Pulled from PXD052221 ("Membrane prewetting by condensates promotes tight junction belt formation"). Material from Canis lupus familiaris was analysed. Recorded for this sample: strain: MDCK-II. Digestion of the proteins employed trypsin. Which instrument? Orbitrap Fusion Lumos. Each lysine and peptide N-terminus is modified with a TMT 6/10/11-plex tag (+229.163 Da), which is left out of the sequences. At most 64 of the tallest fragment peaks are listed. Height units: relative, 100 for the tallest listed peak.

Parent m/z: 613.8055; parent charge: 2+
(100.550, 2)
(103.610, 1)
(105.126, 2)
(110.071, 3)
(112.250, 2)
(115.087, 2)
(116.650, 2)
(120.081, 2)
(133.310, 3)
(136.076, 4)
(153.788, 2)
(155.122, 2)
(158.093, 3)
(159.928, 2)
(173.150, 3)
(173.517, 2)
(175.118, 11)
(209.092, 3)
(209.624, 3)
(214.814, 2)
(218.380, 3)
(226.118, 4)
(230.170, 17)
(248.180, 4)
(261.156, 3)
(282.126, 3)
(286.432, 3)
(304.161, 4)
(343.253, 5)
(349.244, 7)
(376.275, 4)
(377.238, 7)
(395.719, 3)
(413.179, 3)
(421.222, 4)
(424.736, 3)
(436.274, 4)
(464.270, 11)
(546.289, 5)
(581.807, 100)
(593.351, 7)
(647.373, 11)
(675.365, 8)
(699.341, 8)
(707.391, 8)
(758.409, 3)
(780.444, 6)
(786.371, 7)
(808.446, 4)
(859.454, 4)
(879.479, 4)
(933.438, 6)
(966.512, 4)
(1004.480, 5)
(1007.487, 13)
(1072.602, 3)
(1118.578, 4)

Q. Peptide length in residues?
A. The peptide has 8 residues.

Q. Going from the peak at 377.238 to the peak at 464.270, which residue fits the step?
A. A residue mass of 87.032, that of serine (S), matches the observed gap of 87.032.

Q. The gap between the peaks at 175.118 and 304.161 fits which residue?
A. Delta = 129.043; match: glutamate (E) (residue mass 129.043).

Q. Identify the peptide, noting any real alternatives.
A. FSPNM[Oxidation]TER
Assignment confidence: secure, 98%
Not ruled out: nothing close

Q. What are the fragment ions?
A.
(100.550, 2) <unassigned>
(103.610, 1) <unassigned>
(105.126, 2) <unassigned>
(110.071, 3) <unassigned>
(112.250, 2) <unassigned>
(115.087, 2) <unassigned>
(116.650, 2) <unassigned>
(120.081, 2) <imm(F)>
(133.310, 3) <unassigned>
(136.076, 4) <unassigned>
(153.788, 2) <unassigned>
(155.122, 2) <unassigned>
(158.093, 3) <y1-NH3>
(159.928, 2) <unassigned>
(173.150, 3) <unassigned>
(173.517, 2) <unassigned>
(175.118, 11) <y1>
(209.092, 3) <unassigned>
(209.624, 3) <unassigned>
(214.814, 2) <unassigned>
(218.380, 3) <unassigned>
(226.118, 4) <unassigned>
(230.170, 17) <intact tag>
(248.180, 4) <unassigned>
(261.156, 3) <unassigned>
(282.126, 3) <unassigned>
(286.432, 3) <unassigned>
(304.161, 4) <y2>
(343.253, 5) <unassigned>
(349.244, 7) <a1>
(376.275, 4) <unassigned>
(377.238, 7) <b1>
(395.719, 3) <unassigned>
(413.179, 3) <unassigned>
(421.222, 4) <unassigned>
(424.736, 3) <unassigned>
(436.274, 4) <a2>
(464.270, 11) <b2>
(546.289, 5) <unassigned>
(581.807, 100) <precursor-CH4SO++>
(593.351, 7) <unassigned>
(647.373, 11) <a4>
(675.365, 8) <b4>
(699.341, 8) <y6-CH4SO>
(707.391, 8) <unassigned>
(758.409, 3) <unassigned>
(780.444, 6) <unassigned>
(786.371, 7) <y7-CH4SO>
(808.446, 4) <unassigned>
(859.454, 4) <b6-CH4SO>
(879.479, 4) <unassigned>
(933.438, 6) <unassigned>
(966.512, 4) <unassigned>
(1004.480, 5) <unassigned>
(1007.487, 13) <unassigned>
(1072.602, 3) <unassigned>
(1118.578, 4) <unassigned>